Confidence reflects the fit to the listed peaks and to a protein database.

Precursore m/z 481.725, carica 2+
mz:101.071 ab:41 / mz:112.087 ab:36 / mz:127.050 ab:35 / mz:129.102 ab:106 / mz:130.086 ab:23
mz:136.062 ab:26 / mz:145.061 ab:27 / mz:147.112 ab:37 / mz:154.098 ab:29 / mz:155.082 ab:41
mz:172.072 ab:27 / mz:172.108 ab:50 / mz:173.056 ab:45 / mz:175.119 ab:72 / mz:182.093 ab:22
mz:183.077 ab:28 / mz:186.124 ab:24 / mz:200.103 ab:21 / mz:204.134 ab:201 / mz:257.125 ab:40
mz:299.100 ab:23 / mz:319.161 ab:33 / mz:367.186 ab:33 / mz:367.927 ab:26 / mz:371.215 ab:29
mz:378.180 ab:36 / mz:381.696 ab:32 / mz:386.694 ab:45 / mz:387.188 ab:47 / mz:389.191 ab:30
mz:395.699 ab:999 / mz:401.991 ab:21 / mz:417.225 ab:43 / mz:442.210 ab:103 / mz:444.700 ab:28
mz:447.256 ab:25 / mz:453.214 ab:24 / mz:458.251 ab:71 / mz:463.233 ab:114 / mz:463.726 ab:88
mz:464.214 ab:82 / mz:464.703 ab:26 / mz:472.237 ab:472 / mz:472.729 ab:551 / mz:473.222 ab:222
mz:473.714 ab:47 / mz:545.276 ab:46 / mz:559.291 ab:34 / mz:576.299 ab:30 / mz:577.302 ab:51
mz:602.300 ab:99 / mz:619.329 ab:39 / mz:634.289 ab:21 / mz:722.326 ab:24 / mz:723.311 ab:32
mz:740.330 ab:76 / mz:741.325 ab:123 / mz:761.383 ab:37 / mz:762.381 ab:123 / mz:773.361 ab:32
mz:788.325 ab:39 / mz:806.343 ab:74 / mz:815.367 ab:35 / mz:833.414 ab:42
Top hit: GDGNGSSGRR (prob. 99%)
Modified residues: none
Molecular formula: C34H59N17O16
Calculated mass: 961.4326 Da
Matched intensity: 33%
Bond coverage: 5 of 9
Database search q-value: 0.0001
Taxon: Akkermansia muciniphila
Residues the ladder does not order: G5-R9
Explained peaks: R-17 immonium (112.09), a2 (145.06), b2 (173.06), y1 (175.12), y7(2+) (367.19), y3-17 (371.22), y8-18(2+) (386.69), y8-17(2+) (387.19), y8(2+) (395.70), y9-17(2+) (444.70), y9(2+) (453.21), y4-17 (458.25), y5-17 (545.28), y6-17 (602.30), y6 (619.33), y8-17 (773.36), b9 (788.33)
Apparently also in the isolation window: QAGQEKDGK (2+, m/z 480.74): y1 (147.11), b2 (200.10), y2 (204.13), b3 (257.13), y3 (319.16), y4 (447.26), y5 (576.30), y7 (761.38)

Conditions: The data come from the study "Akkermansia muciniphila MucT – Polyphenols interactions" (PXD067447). The material is from Akkermansia muciniphila ATCC BAA-835. Conditions of this sample: strain: MucT (ATCC BAA-835); material: cells; medium: basal medium; treatment: vehicle control; time: 21 h. Protein digestion was performed with trypsin. Spectra were recorded on Orbitrap Exploris 480 using HCD fragmentation.